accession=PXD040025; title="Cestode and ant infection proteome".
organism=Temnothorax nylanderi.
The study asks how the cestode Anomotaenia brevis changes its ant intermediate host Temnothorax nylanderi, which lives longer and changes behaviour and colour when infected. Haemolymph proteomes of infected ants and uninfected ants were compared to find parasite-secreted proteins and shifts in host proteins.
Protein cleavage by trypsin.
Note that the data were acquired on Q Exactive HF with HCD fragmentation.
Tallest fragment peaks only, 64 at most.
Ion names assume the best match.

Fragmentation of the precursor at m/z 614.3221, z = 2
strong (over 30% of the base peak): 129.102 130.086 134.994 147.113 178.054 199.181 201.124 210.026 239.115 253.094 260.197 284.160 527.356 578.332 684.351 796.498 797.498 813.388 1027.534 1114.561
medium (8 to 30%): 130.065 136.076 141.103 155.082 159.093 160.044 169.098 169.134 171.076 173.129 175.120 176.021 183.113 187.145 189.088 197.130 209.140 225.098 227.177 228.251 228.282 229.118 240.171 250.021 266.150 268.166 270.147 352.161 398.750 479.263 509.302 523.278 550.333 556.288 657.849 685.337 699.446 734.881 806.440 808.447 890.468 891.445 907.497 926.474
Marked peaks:
imm(Y)	136.076
a2	173.129
y1	175.120
b2-H2O	183.113
b2	201.124
b3-H2O	284.160
y4	556.288
y5	684.351
y6	813.388
y7	926.474
y8	1027.534
y9	1114.561
Sequence: ISTLEQYAFR (very high)
Chemical formula: C56H86N14O17
Calculated monoisotopic mass: 1226.6295 Da
Precursor mass error: +0.1 ppm
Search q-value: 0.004
Looks chimeric with: LLDHVIDTHPATPGILK (3+, m/z 614.02): y1 147.113, b2 227.177, y2 260.197, b4 479.263, y5 527.356, b5 578.332, y7 699.446, y8 796.498, b7 806.440, b8 907.497